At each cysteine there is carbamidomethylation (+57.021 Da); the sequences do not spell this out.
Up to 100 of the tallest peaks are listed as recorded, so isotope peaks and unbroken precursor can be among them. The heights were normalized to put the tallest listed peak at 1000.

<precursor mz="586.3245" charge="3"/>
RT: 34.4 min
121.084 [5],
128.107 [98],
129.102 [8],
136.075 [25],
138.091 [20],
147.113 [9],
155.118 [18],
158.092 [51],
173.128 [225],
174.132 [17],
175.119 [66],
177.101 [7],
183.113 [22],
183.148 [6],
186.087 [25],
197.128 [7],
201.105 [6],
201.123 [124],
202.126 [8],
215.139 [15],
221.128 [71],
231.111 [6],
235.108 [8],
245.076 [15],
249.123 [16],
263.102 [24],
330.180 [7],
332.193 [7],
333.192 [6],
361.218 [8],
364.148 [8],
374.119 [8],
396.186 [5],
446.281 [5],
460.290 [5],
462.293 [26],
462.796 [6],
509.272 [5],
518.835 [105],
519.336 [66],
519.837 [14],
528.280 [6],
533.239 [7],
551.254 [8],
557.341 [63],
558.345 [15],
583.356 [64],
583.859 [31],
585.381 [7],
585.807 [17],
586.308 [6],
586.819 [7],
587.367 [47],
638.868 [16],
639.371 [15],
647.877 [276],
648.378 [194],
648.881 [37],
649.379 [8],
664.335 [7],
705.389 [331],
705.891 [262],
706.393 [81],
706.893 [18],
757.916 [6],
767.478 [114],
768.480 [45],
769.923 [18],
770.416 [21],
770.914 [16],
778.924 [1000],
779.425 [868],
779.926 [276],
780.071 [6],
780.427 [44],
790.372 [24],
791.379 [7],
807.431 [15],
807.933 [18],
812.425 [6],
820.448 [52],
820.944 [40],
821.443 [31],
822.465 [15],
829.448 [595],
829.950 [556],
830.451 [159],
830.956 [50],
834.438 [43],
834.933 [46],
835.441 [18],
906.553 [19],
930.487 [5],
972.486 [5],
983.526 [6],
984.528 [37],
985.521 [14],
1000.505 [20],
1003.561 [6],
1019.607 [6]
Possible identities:
#1 VTFDEELRPLPVSVR: 0.99
Mods: none
Theoretical neutral mass: 1755.9519 Da
Mass error: -0.1 ppm
Intensity explained: 90%
Bonds covered: 12 of 14
Source protein: 26S proteasome non-ATPase regulatory subunit 2 (PSMD2, Q13200)
Residues: 831-845
Neutral mass: 1755.952 Da
Assignments: y1-17 at 158.092 | a2 at 173.128 | a2+i at 174.132 | y1 at 175.119 | b2-18 at 183.113 | PV internal at 197.128 | b2 at 201.123 | b2+i at 202.126 | TF-28 internal at 221.128 | TF-18 internal at 231.111 | FD-28 internal at 235.108 | DE internal at 245.076 | TF internal at 249.123 | FD internal at 263.102 | b3-18 at 330.180 | y3 at 361.218 | TFD internal at 364.148 | DEE internal at 374.119 | y4 at 460.290 | y8(2+) at 462.293 | y8(2+)+i at 462.796 | y9(2+) at 518.835 | y9(2+)+i at 519.336 | y9(2+)+2i at 519.837 | EELR internal at 528.280 | y5 at 557.341 | y5+i at 558.345 | y10(2+) at 583.356 | y10(2+)+i at 583.859 | y11-18(2+) at 638.868 | y11-18(2+)+i at 639.371 | y11(2+) at 647.877 | y11(2+)+i at 648.378 | y11(2+)+2i at 648.881 | y11(2+)+3i at 649.379 | y12(2+) at 705.389 | y12(2+)+i at 705.891 | y12(2+)+2i at 706.393 | y12(2+)+3i at 706.893 | y7 at 767.478 | y7+i at 768.480 | y13-18(2+) at 769.923 | y13-17(2+) at 770.416 | y13-17(2+)+i at 770.914 | y13(2+) at 778.924 | y13(2+)+i at 779.425 | y13(2+)+2i at 779.926 | y13(2+)+3i at 780.427 | y14-18(2+) at 820.448 | y14-18(2+)+i at 820.944 | y14-18(2+)+2i at 821.443 | y14(2+) at 829.448 | y14(2+)+i at 829.950 | y14(2+)+2i at 830.451 | y14(2+)+3i at 830.956 | y8-17 at 906.553 | b8-18 at 972.486

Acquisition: Origin (species): Homo sapiens. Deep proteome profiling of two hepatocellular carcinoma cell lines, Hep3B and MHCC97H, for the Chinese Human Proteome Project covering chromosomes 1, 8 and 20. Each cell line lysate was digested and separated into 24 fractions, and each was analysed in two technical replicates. Fragmentation was done with HCD.